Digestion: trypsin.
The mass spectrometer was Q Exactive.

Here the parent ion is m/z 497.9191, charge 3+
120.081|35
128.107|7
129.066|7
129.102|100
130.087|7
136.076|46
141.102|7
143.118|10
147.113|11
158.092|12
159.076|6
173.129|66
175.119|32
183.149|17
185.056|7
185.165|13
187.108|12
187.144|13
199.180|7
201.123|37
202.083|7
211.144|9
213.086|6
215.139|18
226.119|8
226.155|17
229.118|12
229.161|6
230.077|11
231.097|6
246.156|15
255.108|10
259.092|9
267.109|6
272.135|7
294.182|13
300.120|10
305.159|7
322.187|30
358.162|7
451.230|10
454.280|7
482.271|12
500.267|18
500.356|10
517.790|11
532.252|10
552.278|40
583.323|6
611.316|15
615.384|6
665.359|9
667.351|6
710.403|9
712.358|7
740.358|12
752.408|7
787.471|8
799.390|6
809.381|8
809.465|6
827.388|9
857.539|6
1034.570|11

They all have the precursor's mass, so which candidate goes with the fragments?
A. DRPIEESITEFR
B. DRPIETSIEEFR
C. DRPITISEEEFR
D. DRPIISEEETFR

A, namely DRPIEESITEFR. In terms of matched b and y ions, the counts are 11 for A, 9 for B, 7 for C and 5 for D.

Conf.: very strong
Peak assignments:
175.12 y1
322.19 y2
451.23 y3
226.12 y3²⁺
552.28 y4
665.36 y5
272.14 b2
482.27 b4
611.32 b5
740.36 b6
827.39 b7
158.09 y1-NH3
305.16 y2-NH3
255.11 b2-NH3
809.38 b7-H2O
454.28 a4
583.32 a5
712.36 a6
799.39 a7
120.08 F immonium
Probably mixed in: SIDIPKPSDPQGHDILVR, charge 4, m/z 497.52; its peaks: b2 201.12, y4 500.36, y5 615.38, y7 809.47, y9 1034.57